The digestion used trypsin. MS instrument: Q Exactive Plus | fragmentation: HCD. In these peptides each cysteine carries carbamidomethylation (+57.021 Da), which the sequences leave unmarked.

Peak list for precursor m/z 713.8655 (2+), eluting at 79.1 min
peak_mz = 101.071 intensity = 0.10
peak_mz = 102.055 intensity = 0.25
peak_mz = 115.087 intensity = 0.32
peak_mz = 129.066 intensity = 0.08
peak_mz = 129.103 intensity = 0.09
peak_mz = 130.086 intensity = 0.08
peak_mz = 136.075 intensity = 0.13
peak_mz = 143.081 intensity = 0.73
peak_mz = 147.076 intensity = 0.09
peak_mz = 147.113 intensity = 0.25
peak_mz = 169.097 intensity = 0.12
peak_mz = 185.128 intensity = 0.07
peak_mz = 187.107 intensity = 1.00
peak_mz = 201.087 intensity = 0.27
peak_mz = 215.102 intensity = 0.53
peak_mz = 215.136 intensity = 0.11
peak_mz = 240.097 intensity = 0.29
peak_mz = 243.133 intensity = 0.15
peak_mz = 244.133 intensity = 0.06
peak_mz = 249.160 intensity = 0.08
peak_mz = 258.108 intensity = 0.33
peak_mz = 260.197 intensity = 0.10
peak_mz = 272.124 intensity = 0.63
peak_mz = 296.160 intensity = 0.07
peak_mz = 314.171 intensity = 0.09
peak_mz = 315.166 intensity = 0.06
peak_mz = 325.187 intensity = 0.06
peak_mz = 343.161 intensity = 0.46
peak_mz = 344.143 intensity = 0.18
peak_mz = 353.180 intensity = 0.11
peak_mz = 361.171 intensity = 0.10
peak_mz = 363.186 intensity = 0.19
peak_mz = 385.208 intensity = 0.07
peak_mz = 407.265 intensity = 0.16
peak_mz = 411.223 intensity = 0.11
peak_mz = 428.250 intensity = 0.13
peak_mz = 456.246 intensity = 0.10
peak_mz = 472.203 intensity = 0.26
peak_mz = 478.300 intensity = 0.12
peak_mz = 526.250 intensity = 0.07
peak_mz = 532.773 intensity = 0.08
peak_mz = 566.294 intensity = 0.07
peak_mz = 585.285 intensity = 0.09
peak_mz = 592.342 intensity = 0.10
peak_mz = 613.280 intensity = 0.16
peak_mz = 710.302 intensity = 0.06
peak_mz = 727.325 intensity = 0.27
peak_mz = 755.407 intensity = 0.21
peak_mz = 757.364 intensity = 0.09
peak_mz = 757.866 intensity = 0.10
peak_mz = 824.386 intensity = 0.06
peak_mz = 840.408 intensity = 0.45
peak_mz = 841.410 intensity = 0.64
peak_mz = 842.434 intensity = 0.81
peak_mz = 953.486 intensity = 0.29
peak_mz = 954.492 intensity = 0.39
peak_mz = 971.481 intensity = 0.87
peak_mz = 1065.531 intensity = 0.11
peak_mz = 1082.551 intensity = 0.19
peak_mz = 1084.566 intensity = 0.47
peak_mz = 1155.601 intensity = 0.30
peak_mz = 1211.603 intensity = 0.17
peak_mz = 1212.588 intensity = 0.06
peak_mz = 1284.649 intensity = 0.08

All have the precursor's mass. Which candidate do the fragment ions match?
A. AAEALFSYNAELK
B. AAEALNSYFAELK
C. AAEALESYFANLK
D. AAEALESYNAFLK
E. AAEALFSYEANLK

Answer: D

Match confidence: 99%
Fragment ions: y1 (147.113) | y2 (260.197) | y3 (407.265) | y4 (478.300) | y5 (592.342) | y6 (755.407) | y7 (842.434) | y8 (971.481) | y9 (1084.566) | y10 (1155.601) | y11 (1284.649) | b2 (143.081) | b3 (272.124) | b4 (343.161) | b5 (456.246) | b6 (585.285) | y1-H2O (129.103) | y1-NH3 (130.086) | a2 (115.087) | a4 (315.166) | a5 (428.250) | int. AL (185.128) | int. AE (201.087) | int. LE (243.133) | int. EAL-H2O (296.160) | int. EAL (314.171) | int. AEAL (385.208) | immonium E (102.055) | immonium Y (136.075)